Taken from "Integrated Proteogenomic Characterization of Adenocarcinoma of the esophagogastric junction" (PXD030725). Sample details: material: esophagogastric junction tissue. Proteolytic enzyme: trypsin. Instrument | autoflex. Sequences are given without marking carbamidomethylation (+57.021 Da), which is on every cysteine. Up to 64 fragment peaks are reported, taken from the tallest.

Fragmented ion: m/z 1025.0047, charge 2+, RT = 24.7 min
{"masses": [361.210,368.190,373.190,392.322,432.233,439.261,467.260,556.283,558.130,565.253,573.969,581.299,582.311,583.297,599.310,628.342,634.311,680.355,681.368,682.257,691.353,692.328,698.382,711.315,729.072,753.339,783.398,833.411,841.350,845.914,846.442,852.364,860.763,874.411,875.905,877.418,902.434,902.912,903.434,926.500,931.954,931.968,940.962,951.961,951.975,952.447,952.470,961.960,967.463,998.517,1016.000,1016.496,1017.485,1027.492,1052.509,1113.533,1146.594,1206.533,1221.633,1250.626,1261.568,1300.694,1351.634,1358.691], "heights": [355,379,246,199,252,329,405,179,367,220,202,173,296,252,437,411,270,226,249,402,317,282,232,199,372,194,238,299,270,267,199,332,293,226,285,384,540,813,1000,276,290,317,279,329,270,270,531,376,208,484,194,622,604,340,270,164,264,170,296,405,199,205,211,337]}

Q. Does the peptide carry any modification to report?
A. No modification to report.

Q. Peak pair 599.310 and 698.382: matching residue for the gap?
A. The two peaks differ by 99.072; this matches valine (V), residue mass 99.068.

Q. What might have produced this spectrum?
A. {"AVQSVNVTHDAVHAQMDVK": 0.99}

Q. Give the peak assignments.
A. 361.210 [y3]; 368.190 [b4-H2O]; 467.260 [b5-H2O]; 581.299 [b6-H2O]; 599.310 [b6]; 681.368 [b7-NH3]; 691.353 [y6]; 698.382 [b7]; 902.434 [b17(2+)]; 951.961 [b18(2+)]; 952.470 [b18(2+) M+1]; 998.517 [y9]; 1016.000 [parent-H2O(2+)]; 1016.496 [parent-NH3(2+)]; 1113.533 [y10]; 1221.633 [b12]; 1351.634 [y12]; 1358.691 [b13]

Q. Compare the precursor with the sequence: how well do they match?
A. The calculated m/z comes out at 1025.0127, for an error of -7.8 ppm.

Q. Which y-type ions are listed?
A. y3, y6, y9, y10 and y12.

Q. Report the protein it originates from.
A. Small G protein signaling modulator 3 (SGSM3, Q96HU1), residues 635 to 653.